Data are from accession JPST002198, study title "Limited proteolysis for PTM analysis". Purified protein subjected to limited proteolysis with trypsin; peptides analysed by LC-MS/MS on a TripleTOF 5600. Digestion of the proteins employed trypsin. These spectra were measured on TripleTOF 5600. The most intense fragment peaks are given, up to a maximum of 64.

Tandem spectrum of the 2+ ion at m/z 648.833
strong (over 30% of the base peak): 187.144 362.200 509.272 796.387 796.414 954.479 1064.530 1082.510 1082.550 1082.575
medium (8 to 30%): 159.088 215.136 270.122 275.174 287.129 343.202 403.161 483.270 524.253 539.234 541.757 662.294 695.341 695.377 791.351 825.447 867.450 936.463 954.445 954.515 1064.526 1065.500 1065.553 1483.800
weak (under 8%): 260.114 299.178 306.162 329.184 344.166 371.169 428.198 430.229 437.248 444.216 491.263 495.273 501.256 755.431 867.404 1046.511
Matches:
1. TIQSATWFSAGK - 99%
Modifications: none
Molecular formula: C59H89N15O18
Monoisotopic mass: 1295.6510 Da
From protein: Lipopolysaccharide core heptose(II)-phosphate phosphatase (ais, Q8XDZ8)
Taxon: Escherichia coli
Peaks accounted for:
159.088,imm W
187.144,a_2
215.136,b_2
275.174,y_3
343.202,b_3
362.200,y_4
430.229,b_4
491.263,y_5-H2O
501.256,b_5
509.272,y_5
541.757,y_10^2+
695.341,y_6
796.387,y_7
867.450,y_8
936.463,y_9-H2O
954.479,y_9
1064.526,y_10-H2O
1065.500,y_10-NH3
1082.510,y_10